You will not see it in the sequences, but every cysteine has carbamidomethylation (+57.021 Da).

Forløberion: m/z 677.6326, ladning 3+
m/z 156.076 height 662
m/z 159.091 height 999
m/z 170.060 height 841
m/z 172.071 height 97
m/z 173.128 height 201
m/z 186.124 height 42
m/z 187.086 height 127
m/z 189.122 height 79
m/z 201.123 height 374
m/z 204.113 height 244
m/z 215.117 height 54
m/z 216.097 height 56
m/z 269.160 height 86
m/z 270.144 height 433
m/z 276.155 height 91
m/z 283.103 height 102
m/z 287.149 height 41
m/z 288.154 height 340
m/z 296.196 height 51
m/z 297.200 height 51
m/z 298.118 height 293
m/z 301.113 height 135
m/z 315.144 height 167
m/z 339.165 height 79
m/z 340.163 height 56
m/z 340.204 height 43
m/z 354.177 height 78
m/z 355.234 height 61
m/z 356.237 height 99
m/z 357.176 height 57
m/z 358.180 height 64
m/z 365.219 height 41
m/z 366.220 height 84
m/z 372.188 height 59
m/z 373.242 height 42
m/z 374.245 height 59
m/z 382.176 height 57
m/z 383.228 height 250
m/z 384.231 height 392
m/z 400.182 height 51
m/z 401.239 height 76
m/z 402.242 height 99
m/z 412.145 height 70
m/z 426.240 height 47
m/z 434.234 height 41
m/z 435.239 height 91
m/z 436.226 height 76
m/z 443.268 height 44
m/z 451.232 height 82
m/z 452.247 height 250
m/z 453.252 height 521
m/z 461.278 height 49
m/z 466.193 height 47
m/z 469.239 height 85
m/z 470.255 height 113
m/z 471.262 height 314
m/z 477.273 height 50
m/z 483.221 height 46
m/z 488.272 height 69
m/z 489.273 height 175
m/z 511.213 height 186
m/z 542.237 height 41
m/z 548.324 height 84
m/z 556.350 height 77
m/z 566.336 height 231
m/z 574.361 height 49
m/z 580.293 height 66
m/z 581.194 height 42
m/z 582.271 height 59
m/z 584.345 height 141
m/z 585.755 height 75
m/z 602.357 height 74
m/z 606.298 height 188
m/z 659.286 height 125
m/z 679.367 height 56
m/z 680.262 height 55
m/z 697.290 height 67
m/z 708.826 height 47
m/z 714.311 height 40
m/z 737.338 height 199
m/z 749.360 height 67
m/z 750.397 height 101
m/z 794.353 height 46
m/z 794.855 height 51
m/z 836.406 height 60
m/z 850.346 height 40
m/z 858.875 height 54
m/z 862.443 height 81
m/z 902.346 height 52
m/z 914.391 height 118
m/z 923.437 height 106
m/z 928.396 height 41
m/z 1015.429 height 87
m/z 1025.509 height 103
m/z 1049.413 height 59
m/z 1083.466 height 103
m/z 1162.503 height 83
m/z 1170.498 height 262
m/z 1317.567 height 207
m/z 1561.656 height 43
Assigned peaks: 156.076 = y1 +H, 269.160 = y2 +L, 469.239 = y4 +EA, 606.298 = y5 +H, 737.338 = y6 +M, 836.406 = y7 +V, 923.437 = y8 +S, 1083.466 = y9 +C, 542.237 = y9^2, 1170.498 = y10 +S, 585.755 = y10^2, 1317.567 = y11 +F, 659.286 = y11^2, 708.826 = y12^2 +V, 794.353 = y14^2 +GN, 858.875 = y15^2 +Q[Deamidated], 315.144 = b2 +WQ, 451.232 = y4-H2O, 914.391 = y16-NH3^2, 298.118 = b2-NH3, 697.290 = b6-NH3, 287.149 = a2, 301.113 = internal Q[Deamidated]GN, 400.182 = internal Q[Deamidated]GNV, 159.091 = immonium W, 794.855 = y14^2 iso1
Leading candidate: WQQ[Deamidated]GNVFSCSVMHEALH
Estimated confidence: 80%
Alternative assignments: WQQGN[Deamidated]VFSCSVMHEALH - 20%
The fragments leave the site open.

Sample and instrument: This one is from Homo sapiens. The sample: material: serum antibodies; extract: desmoglein affinity-purified (bound) fraction; method: LC-MS/MS, Q Exactive Plus. Precursor fragmentation: HCD.